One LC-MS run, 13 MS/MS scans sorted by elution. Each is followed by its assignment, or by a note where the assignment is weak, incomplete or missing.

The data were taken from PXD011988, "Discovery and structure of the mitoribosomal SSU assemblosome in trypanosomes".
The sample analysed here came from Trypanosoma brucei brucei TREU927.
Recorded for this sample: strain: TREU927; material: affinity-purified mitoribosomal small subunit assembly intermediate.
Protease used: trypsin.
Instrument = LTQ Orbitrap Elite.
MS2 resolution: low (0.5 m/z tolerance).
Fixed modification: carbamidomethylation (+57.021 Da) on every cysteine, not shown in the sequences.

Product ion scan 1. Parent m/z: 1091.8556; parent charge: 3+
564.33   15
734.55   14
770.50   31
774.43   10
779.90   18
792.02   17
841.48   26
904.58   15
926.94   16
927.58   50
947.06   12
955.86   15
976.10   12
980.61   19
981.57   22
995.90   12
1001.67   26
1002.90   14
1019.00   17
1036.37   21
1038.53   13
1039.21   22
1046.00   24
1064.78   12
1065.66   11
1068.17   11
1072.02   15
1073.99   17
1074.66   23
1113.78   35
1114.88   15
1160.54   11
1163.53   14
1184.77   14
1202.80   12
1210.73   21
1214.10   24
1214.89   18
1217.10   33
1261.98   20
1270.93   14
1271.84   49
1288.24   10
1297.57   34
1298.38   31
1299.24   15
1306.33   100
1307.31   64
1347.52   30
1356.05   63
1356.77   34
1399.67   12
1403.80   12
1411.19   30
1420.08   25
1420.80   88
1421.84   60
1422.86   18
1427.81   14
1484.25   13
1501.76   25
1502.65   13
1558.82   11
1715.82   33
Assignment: AAEYQVANTVHESESVHPIQ[+0.9840]QLYNSGGTSR, 45%; or AAEYQVANTVHESESVHPIQQ[+0.9840]LYNSGGTSR, 20%
Identified fragments, assuming the first:
- y6, 564.33
- y8, 841.48
- y14, 1558.82
- y21(2+), 1163.53
- y22(2+), 1214.10
- y27(3+), 1001.67
- b11, 1184.77
- b16, 1715.82
- b17(2+), 926.94
- b21(2+), 1160.54
- b21(3+), 774.43
- b22(2+), 1217.10
- b26(2+), 1427.81
- y13-H2O, 1403.80
- y25(3+) or b24(3+), 904.58
- b24(2+) or y25(2+), 1356.05
- y27(2+) or a14, 1501.76

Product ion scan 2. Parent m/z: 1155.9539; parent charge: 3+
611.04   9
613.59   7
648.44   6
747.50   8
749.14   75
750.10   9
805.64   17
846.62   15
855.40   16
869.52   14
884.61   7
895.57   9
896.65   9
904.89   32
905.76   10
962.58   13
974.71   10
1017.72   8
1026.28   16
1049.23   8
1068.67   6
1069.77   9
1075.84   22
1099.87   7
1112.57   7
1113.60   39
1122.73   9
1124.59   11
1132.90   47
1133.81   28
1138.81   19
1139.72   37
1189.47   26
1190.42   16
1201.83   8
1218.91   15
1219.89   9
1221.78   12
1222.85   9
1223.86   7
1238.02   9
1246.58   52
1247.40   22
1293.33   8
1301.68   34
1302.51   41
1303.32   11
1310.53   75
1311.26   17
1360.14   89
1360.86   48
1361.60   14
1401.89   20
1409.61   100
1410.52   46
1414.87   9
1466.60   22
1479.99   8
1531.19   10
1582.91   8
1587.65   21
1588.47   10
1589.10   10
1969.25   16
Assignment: YKNEIVVQNINVQDVVIPASESRPEQ[+0.9840]IVQR, 15%; or YKNEIVVQNINVQDVVIPASESRPEQIVQ[+0.9840]R, 10%; or YKNEIVVQNIN[+0.9840]VQDVVIPASESRPEQIVQR, 10%; or YKNEIVVQNINVQ[+0.9840]DVVIPASESRPEQIVQR, 5%
Identified fragments, assuming the first:
- y9, 1113.60
- y15(2+), 855.40
- y16(2+), 904.89
- y17(2+), 962.58
- y20(2+), 1132.90
- y21(2+), 1189.47
- y22(2+), 1246.58
- y23(2+), 1310.53
- y24(2+), 1360.14
- y25(2+), 1409.61
- y26(2+), 1466.60
- y27(2+), 1531.19
- y28(2+), 1587.65
- b5, 648.44
- b6, 747.50
- b8, 974.71
- b10, 1201.83
- b12, 1414.87
- b17, 1969.25
- b20(2+), 1112.57
- y18-H2O(2+), 1017.72
- y23-H2O(2+), 1301.68
- b7 or y15-H2O(2+), 846.62

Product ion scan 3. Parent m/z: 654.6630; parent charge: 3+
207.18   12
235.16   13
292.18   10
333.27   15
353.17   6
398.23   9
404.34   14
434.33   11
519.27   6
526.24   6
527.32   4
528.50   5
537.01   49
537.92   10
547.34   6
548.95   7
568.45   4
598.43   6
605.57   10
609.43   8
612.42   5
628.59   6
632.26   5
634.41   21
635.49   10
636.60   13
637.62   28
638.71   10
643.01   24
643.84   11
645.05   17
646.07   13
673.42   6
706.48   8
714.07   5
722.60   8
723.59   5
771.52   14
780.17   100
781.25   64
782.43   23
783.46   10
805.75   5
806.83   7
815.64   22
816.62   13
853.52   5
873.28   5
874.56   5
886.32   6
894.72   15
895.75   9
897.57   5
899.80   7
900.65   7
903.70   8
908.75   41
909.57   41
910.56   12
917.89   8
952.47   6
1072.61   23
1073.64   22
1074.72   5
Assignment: RGPSGLGNNVNELIDAWK, carrying a sodium ion in place of a proton (+21.982 Da) at an undetermined site, 90%
Identified fragments:
- y2, 333.27
- y3, 404.34
- y4, 519.27
- y5, 632.26
- y10(2+), 612.42
- y17(2+), 903.70
- b4, 398.23
- b6, 568.45
- b9, 853.52
- b10, 952.47
- b12(2+), 609.43
- b15(2+), 780.17
- b16(2+), 815.64
- b17(2+), 908.75

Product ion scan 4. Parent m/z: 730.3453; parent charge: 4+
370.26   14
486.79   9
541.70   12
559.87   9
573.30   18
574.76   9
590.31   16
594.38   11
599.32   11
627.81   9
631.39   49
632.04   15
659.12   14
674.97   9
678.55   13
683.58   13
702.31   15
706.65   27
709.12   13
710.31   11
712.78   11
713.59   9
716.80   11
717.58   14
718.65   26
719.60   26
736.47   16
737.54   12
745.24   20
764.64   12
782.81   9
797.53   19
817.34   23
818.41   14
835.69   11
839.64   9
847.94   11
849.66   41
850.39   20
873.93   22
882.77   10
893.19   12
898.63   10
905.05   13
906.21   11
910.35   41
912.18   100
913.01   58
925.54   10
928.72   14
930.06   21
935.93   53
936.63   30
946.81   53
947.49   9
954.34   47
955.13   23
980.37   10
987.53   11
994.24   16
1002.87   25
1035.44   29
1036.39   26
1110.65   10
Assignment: unknown

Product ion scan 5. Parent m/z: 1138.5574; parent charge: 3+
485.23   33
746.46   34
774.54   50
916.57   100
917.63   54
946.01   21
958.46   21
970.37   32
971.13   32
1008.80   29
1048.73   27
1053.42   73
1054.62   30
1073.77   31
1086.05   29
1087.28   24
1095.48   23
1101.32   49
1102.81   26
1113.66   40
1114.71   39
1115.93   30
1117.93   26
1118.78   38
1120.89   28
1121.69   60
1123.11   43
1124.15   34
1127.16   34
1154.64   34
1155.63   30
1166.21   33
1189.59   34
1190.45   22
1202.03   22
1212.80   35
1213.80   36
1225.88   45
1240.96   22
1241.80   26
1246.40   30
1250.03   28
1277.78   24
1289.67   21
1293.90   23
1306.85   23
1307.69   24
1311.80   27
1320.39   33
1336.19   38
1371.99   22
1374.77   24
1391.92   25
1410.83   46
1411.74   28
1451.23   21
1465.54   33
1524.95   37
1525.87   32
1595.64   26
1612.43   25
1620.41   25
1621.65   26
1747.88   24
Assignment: IRELMMPLEVGENSFAAN[+0.9840]GQATHGNLFYFR, 40%; or IRELMMPLEVGENSFAANGQATHGNLFYFR with an M+1 precursor, 20%; or IRELMMPLEVGEN[+0.9840]SFAANGQATHGNLFYFR, 15%
Identified fragments, assuming the first:
- y3, 485.23
- y7, 916.57
- y8, 1053.42
- y9, 1154.64
- y10, 1225.88
- y12, 1410.83
- y18(2+), 1008.80
- b6, 774.54
- b9, 1113.66
- b10, 1212.80
- b23(2+), 1250.03
- b26(2+), 1391.92
- b27(2+), 1465.54
- b29(2+), 1620.41
- y24-H2O(2+), 1311.80
- b20-H2O(2+), 1086.05
- b21-H2O(2+), 1121.69
- a11, 1241.80
- y29(3+) or y20(2+), 1101.32
- y7 isotope, 917.63
- y8 isotope, 1054.62
- y9 isotope, 1155.63
- y12 isotope, 1411.74

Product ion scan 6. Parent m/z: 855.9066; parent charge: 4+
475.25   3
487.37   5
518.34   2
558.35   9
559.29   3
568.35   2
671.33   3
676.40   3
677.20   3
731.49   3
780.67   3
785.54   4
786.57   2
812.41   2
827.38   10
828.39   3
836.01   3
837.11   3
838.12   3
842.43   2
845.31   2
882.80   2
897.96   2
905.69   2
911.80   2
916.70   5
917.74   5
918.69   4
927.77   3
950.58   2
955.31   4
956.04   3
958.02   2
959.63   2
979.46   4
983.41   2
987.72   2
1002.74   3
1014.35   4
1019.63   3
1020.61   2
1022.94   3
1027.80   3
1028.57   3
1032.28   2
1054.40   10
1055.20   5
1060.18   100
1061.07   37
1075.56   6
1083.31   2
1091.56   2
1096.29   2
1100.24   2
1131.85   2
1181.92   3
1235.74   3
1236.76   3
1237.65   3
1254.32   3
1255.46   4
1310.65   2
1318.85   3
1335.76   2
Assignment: DKPSNVAVTFYGDGAANQGQVFEAMNIAALQR with a potassium ion in place of a proton (+37.956 Da) (unlocalised), 40%
Identified fragments:
- y4, 487.37
- y5, 558.35
- y6, 671.33
- y7, 785.54
- y8, 916.70
- y9, 987.72
- y21(2+), 1100.24
- b21(2+), 1060.18
- y5 isotope, 559.29
- y7 isotope, 786.57

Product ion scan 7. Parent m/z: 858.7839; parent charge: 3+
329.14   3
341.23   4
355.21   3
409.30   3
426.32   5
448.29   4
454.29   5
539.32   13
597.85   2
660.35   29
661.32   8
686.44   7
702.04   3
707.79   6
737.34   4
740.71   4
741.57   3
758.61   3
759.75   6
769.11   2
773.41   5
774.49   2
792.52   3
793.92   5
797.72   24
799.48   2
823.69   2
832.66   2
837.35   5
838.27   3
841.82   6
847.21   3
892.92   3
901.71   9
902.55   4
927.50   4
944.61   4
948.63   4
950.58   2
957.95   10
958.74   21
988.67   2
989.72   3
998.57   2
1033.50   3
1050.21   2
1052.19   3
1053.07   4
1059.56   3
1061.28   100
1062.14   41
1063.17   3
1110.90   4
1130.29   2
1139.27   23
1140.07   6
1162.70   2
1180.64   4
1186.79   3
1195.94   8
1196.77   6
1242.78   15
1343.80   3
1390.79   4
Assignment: ALIGVPEHISFTDLASQLPPSFGR + a sodium ion in place of a proton (+21.982 Da) (site open), 40%
Identified fragments:
- y6, 660.35
- y7, 773.41
- y9, 988.67
- y10, 1059.56
- y19(2+), 1061.28
- y21(2+), 1139.27
- y22(2+), 1195.94
- y22(3+), 797.72
- b4, 355.21
- b5, 454.29
- b14(2+), 758.61
- b15(2+), 793.92
- b18(2+), 957.95
- y4-H2O, 448.29
- b17(2+) or y8, 901.71
- y6 isotope, 661.32
- y7 isotope, 774.49

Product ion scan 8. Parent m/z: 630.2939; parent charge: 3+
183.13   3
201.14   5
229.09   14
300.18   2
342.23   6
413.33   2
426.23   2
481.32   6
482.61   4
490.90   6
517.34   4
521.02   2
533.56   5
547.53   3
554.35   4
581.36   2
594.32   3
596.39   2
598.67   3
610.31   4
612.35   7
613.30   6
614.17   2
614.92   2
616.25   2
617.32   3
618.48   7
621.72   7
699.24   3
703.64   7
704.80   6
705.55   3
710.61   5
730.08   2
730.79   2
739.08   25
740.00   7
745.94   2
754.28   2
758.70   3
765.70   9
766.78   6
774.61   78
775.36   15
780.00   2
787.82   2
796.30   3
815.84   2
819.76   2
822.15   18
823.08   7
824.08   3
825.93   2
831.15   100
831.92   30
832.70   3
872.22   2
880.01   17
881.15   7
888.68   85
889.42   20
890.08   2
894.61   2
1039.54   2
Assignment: IDIAALTDELWEYGNK with a calcium ion in place of two protons (+37.947 Da); the site is not settled, 90%
Identified fragments:
- y4, 481.32
- y5, 610.31
- y6, 796.30
- y12(2+), 739.08
- y13(2+), 774.61
- y14(2+), 831.15
- y15(2+), 888.68
- b2, 229.09
- b3, 342.23
- b8(2+), 426.23
- b9(2+), 490.90
- y3-H2O, 300.18
- y14-H2O(2+), 822.15
- a2, 201.14
- y13-H2O(2+) or y13-NH3(2+), 765.70

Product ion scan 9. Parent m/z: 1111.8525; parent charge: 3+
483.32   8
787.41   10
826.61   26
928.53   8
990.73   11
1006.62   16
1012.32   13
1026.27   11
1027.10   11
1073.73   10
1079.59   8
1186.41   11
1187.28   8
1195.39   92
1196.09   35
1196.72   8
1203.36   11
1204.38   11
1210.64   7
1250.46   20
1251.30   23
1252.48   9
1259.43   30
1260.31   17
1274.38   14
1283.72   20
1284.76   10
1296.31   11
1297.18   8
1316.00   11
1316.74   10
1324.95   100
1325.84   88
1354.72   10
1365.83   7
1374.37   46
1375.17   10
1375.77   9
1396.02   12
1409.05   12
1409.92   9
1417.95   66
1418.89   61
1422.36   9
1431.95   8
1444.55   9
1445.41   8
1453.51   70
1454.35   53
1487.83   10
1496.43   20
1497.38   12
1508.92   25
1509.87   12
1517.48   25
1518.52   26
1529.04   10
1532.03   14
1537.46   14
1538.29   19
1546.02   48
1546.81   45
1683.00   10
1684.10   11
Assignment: WNQASVMQPETLLDLSQAGFYEGAANMVPK plus a potassium ion in place of a proton (+37.956 Da), site not determined, 40%
Identified fragments:
- y8, 787.41
- y10, 1079.59
- y12, 1283.72
- y13, 1354.72
- y16, 1683.00
- y22(2+), 1195.39
- y23(2+), 1259.43
- y24(2+), 1324.95
- y25(2+), 1374.37
- y26(2+), 1417.95
- y27(2+), 1453.51
- y28(2+), 1517.48
- b17(2+), 990.73
- b18(2+), 1026.27
- b22(2+), 1274.38
- b27(2+), 1496.43
- b28(2+), 1546.02
- b8-NH3, 928.53
- y12 isotope, 1284.76
- y16 isotope, 1684.10

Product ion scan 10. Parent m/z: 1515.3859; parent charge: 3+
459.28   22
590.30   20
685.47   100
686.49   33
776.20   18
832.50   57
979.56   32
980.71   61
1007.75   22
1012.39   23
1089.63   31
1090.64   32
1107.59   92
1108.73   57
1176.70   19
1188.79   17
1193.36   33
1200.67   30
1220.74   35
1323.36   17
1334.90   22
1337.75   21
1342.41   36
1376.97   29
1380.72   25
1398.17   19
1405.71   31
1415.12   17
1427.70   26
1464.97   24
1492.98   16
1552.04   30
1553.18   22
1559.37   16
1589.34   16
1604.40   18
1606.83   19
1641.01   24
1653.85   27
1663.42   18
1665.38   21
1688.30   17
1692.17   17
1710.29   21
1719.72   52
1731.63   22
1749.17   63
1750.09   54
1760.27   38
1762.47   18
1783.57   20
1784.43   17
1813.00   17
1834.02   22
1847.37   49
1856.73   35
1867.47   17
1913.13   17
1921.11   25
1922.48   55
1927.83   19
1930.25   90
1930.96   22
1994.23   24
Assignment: TYSHPPQLTPTQLSFNDINSMYCVGN[+0.9840]DELIQFFPEGLGGR, 45%; or TYSHPPQLTPTQLSFNDIN[+0.9840]SMYCVGNDELIQFFPEGLGGR, 15%; or TYSHPPQLTPTQLSFN[+0.9840]DINSMYCVGNDELIQFFPEGLGGR, 10%; or TYSHPPQLTPTQLSFNDINSMYCVGNDELIQFFPEGLGGR with an M+1 precursor, 5%
Identified fragments, assuming the first:
- y5, 459.28
- y7, 685.47
- y8, 832.50
- y9, 979.56
- y10, 1107.59
- y11, 1220.74
- y31(2+), 1760.27
- y33(2+), 1867.47
- y38(3+), 1427.70
- b13, 1464.97
- b16, 1813.00
- b24(2+), 1398.17
- b30(2+), 1719.72
- b31(2+), 1783.57
- b32(2+), 1856.73
- b33(2+), 1930.25
- y10-H2O, 1089.63
- y10-NH3, 1090.64
- b29-H2O(2+), 1653.85
- b30-H2O(2+), 1710.29
- y7 isotope, 686.49
- y10 isotope, 1108.73

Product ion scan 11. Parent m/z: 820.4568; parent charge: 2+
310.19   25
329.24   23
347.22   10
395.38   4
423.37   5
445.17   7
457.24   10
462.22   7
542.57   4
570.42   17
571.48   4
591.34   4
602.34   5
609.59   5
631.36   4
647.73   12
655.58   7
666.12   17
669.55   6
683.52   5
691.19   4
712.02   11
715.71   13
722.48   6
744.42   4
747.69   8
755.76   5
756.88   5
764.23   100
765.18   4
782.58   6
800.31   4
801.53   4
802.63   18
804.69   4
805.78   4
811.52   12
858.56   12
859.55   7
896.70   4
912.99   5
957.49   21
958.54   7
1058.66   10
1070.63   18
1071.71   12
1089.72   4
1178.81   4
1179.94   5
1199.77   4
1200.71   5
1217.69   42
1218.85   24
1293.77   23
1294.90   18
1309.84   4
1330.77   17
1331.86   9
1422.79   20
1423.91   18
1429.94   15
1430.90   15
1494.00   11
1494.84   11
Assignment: not identified

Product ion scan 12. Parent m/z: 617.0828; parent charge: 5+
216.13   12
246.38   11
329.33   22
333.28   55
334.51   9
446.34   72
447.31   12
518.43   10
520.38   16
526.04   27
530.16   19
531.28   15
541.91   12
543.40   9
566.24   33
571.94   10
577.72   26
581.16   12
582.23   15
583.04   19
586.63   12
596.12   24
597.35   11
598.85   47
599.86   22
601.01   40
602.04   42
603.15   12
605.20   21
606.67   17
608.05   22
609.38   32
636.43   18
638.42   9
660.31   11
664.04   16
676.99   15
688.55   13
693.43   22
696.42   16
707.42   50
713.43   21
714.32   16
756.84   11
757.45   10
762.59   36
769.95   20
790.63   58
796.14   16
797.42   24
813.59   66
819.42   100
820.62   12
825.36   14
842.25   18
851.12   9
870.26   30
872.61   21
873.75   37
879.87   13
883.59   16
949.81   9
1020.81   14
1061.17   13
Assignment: SQLYMGPDLADLEDHLVDSFTSYLSAR and a calcium ion in place of two protons (+37.947 Da), position not fixed by the fragments, 40%
Identified fragments:
- y3, 333.28
- y4, 446.34
- y5, 609.38
- y6, 696.42
- y7, 797.42
- b2, 216.13
- b3, 329.33
- b17(2+), 949.81
- y4 isotope, 447.31

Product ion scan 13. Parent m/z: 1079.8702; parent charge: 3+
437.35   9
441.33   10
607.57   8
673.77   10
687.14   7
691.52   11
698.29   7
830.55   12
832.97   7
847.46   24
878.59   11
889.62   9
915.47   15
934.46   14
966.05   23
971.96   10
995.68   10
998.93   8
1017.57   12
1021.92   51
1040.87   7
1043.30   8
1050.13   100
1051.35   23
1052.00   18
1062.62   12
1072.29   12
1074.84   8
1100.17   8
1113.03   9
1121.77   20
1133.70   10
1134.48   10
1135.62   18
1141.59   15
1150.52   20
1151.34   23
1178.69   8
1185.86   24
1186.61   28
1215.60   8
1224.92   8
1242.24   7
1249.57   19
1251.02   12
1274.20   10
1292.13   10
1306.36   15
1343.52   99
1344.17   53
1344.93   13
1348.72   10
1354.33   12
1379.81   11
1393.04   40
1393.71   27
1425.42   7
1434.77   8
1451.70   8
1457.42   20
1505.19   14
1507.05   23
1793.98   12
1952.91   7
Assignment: ILVQVGEEATVGDAVCLIVDEASGVNSDEVK with a sodium ion in place of a proton (+21.982 Da); the site is not settled, 40%
Identified fragments:
- y6, 691.52
- y8, 847.46
- y9, 934.46
- y11, 1134.48
- y12, 1249.57
- y13, 1348.72
- y19(2+), 1021.92
- y20(2+), 1050.13
- y22(2+), 1150.52
- y23(2+), 1185.86
- y26(2+), 1343.52
- y27(2+), 1393.04
- b24(2+), 1224.92
- b25(2+), 1274.20
- b4-NH3, 437.35
- b11-H2O, 1121.77
- b12-H2O, 1178.69
- b24-H2O(2+), 1215.60